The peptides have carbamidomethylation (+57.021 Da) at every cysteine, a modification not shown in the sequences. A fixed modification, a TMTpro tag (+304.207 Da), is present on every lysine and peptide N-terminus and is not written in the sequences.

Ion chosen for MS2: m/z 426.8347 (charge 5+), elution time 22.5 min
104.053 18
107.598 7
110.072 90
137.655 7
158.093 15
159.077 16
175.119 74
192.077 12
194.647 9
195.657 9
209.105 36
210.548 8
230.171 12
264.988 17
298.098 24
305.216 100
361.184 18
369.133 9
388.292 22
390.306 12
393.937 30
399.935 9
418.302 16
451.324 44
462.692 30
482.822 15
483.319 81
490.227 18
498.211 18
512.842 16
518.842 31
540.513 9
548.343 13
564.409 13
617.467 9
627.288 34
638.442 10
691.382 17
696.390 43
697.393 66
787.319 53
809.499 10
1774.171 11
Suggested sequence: LKDAVAHCHEADR
Confidence: confident, 99%
Mods: only the fixed ones
Theoretical neutral mass: 2129.1297 Da
Precursor mass error: +3.5 ppm
Bond coverage: 10 of 12
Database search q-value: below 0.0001
Observed mass: 2129.137 Da
Peak labels: intact tag = 305.216, immonium H = 110.072, b3 2+ = 483.319, y1 = 175.119, y6 = 787.319, internal-AH = 209.105, y5 = 627.288, b4 2+ = 518.842, y7 2+ = 462.692, internal-HC = 298.098, y4 = 490.227, y8 2+ = 498.211, y3 = 361.184, b1 = 418.302, y1-NH3 = 158.093, a1 = 390.306, internal-AHC = 369.133

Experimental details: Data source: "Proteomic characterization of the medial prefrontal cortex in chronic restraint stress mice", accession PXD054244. The origin of the sample is Mus musculus. The proteins had been digested by trypsin. Instrument | Orbitrap Fusion Lumos.